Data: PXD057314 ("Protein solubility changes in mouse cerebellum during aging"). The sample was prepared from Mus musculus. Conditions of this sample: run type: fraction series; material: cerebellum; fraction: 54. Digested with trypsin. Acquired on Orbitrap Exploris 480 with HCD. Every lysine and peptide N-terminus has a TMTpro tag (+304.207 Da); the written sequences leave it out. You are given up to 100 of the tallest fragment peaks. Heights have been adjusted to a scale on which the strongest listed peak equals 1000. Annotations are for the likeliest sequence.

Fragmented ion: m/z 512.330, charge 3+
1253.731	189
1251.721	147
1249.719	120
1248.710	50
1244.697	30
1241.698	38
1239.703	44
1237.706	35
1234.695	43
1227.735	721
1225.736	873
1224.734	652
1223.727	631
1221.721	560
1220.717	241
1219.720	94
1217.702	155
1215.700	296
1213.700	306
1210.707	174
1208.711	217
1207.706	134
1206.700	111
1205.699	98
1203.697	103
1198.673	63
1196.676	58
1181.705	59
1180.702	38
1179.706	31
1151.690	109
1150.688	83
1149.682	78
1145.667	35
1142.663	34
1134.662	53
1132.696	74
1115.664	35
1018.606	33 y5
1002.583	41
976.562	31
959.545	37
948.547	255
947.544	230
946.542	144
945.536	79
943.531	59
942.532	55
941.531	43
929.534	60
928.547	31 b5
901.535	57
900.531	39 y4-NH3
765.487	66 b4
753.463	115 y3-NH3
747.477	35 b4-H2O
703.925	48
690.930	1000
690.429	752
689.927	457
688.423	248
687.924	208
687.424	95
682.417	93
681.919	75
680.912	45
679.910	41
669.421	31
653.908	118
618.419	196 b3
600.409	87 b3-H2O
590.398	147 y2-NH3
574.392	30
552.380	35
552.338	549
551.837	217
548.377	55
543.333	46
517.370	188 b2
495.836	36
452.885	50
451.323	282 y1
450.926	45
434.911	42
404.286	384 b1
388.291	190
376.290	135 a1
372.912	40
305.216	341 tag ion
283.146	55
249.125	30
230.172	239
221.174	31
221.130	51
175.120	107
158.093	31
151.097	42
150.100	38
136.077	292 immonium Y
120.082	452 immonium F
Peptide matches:
* VLTFYRK (confidence 0.98)
Modified residues: only the fixed ones
Elemental formula: C61[13C]14H121N13[15N]4O16
Share of listed intensity explained: 18%
Taxon: Mus musculus
Precursor neutral mass: 1533.968 Da